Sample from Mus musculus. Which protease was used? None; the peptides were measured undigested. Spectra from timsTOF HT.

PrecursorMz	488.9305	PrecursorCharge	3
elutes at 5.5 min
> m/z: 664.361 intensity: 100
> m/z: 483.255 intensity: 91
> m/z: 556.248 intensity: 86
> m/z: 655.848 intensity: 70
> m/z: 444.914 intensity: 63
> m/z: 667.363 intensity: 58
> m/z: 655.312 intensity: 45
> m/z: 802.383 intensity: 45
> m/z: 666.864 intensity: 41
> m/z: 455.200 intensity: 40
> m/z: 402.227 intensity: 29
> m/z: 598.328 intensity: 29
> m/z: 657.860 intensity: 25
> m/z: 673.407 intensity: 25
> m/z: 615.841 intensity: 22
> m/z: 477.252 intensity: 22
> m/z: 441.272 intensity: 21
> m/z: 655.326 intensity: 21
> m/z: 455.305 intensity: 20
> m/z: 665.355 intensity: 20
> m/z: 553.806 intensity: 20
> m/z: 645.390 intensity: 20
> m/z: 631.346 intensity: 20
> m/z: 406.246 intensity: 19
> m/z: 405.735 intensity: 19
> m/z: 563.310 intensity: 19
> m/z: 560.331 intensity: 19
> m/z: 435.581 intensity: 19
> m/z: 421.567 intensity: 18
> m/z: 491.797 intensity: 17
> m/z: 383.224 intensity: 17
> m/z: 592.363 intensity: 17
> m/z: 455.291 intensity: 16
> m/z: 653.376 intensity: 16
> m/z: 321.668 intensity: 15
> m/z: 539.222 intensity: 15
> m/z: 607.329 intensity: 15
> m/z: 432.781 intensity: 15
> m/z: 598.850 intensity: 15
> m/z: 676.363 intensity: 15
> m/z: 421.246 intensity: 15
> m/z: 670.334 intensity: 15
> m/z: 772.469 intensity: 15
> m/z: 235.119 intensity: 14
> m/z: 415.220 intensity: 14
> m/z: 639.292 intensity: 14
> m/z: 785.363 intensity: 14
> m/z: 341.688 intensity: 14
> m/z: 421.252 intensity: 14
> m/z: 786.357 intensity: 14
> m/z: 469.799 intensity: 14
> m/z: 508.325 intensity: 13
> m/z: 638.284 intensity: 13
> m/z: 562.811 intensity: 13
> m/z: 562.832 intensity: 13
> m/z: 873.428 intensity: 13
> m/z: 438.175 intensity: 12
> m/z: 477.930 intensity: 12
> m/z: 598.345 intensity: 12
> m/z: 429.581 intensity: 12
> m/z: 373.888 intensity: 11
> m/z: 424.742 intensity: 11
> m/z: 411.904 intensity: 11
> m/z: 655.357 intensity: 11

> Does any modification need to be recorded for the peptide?
No, nothing to report.

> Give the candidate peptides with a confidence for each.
{"HPKTKAFVTHGGAN": 0.99}

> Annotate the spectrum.
664.36 (y13(2+)); 483.26 (parent-NH3(3+)); 556.25 (y6); 655.85 (y13-NH3(2+)); 667.36 (b13(2+) iso1); 655.31 (y7); 802.38 (y8); 666.86 (b13(2+)); 455.20 (y5); 657.86 (b13-H2O(2+)); 673.41 (internal PKTKAF); 615.84 (y12(2+)); 645.39 (b6-H2O); 631.35 (b12(2+)); 405.74 (b7(2+)); 592.36 (b5); 539.22 (y6-NH3); 607.33 (y12-NH3(2+)); 235.12 (b2); 785.36 (y8-NH3); 638.28 (y7-NH3); 873.43 (y9); 438.18 (y5-NH3); 655.36 (y13-H2O(2+))

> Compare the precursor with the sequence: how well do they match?
+4.3 ppm, based on a calculated m/z of 488.9284.

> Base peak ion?
Ion y13(2+) is the peak at m/z 664.361: the last 13 residues (PKTKAFVTHGGAN), charge 2+.

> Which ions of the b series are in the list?
b2, b5, b7, b12 and b13.